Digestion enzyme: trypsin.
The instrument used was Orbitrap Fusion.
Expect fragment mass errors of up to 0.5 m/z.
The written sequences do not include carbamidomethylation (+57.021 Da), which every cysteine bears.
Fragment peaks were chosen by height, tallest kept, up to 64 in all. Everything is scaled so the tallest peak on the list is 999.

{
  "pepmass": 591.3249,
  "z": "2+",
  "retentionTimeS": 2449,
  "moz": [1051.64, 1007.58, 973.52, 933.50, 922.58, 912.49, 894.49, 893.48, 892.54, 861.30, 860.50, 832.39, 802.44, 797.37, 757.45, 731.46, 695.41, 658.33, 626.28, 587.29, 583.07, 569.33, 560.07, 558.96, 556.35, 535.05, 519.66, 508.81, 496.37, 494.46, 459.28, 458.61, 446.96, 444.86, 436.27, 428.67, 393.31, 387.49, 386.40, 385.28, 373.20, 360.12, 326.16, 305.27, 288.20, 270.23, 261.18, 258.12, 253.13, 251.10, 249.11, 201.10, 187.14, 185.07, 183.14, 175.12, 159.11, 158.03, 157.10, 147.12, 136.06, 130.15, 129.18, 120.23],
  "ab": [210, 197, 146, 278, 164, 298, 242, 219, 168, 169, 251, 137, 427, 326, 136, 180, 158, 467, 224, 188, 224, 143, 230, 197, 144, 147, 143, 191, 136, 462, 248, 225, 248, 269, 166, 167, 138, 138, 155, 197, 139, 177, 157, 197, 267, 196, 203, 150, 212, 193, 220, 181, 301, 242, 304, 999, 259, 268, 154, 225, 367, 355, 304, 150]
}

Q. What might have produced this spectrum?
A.
1. LRDLQYAFR (99%)

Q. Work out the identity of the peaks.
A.
y1 175.12
y3 393.31
y4 556.35
y6 797.37
y7 912.49
b2 270.23
b3 385.28
b5 626.28
b7 860.50
b8 1007.58
y1-H2O 157.10
y7-H2O 894.49
b2-NH3 253.13
immonium F 120.23
immonium Y 136.06

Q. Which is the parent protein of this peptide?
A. ThiF family protein (MSMEG_2198, A0QUG4), residues 677 to 685.

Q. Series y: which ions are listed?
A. y1, y3, y4, y6 and y7.